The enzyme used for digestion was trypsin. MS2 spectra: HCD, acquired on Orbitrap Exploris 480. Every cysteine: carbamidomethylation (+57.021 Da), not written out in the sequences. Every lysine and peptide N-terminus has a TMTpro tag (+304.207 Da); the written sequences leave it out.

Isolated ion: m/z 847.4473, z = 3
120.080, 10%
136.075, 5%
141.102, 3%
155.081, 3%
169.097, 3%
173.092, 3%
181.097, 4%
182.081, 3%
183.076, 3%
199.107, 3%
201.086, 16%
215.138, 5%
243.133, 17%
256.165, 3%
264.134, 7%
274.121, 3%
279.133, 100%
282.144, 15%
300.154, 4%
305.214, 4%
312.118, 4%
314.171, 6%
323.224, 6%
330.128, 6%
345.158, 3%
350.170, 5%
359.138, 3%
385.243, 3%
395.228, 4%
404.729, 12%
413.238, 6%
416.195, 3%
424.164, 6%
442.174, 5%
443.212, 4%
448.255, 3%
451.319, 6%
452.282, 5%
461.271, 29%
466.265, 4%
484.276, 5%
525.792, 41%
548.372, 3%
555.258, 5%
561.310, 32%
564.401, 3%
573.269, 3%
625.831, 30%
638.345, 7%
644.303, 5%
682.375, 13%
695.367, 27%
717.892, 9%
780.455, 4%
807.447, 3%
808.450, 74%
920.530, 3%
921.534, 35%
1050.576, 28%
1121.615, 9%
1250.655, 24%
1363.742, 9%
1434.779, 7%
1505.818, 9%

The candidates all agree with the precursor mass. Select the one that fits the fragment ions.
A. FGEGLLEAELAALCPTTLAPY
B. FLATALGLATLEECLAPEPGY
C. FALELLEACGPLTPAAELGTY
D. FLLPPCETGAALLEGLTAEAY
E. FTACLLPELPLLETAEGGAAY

Candidate A, FGEGLLEAELAALCPTTLAPY. b and y ions matched in the spectrum: 14 for A, 2 for B, 3 for C, 2 for D and 2 for E.

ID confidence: high
Peak identities:
182.081  y_1
279.133  y_2
350.170  y_3
452.282  b_1
638.345  b_3
695.367  b_4
808.450  b_5
921.534  b_6
1050.576  b_7
1121.615  b_8
1250.655  b_9
1363.742  b_10
1434.779  b_11
1505.818  b_12
780.455  a_5
141.102  int AP-CO
169.097  int AP
173.092  int EA-CO
181.097  int PT-H2O
183.076  int EA-H2O
199.107  int PT
201.086  int EA
215.138  int TL
243.133  int LE
256.165  int LAA
274.121  int LC
282.144  int EGL-H2O
300.154  int EGL
312.118  int EAE-H2O
314.171  int LEA
330.128  int EAE
345.158  int ALC
359.138  int CPT
413.238  int EGLL
416.195  int AALC
443.212  int LEAE
484.276  int PTTLA
120.080  imm F
136.075  imm Y
305.214  cleaved tag